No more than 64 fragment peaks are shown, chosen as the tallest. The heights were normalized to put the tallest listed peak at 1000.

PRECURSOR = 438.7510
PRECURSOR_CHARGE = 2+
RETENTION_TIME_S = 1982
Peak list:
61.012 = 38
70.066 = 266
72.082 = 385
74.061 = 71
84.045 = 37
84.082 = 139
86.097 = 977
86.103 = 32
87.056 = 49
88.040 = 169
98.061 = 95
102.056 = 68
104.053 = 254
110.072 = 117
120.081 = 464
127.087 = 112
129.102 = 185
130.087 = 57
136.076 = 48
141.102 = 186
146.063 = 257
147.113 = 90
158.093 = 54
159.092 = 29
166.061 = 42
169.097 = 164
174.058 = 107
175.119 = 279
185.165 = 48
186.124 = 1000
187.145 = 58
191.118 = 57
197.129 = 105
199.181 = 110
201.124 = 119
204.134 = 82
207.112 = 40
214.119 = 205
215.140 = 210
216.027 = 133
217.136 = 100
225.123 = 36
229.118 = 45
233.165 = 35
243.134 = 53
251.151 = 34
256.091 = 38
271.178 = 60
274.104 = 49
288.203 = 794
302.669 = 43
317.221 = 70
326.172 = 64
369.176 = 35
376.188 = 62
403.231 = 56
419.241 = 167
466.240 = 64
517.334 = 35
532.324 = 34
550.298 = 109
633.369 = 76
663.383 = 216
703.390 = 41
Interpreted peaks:
imm V 72.082
imm L/I 86.097
a1 87.056
imm D 88.040
imm F 120.081
y1-NH3 158.093
y1 175.119
a2 186.124
int DL-CO 201.124
b2 214.119
int DL 229.118
y2-NH3 271.178
y2 288.203
int LFD 376.188
y3 403.231
y4 550.298
y5 663.383
Best match: NVLFDLR (99%)
Theoretical neutral mass: 875.4865 Da
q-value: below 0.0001
Protein: Ubiquitin conjugating enzyme (A0A068Y1V9)
Position in protein: 114-120
Organism: Echinococcus multilocularis
Observed mass: 875.487 Da
Order taken from the database: N1-V2

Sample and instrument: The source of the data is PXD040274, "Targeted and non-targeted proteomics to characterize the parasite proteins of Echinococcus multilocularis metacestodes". This sample is of Echinococcus multilocularis origin. Digestion was done with trypsin. Fragmentation = HCD.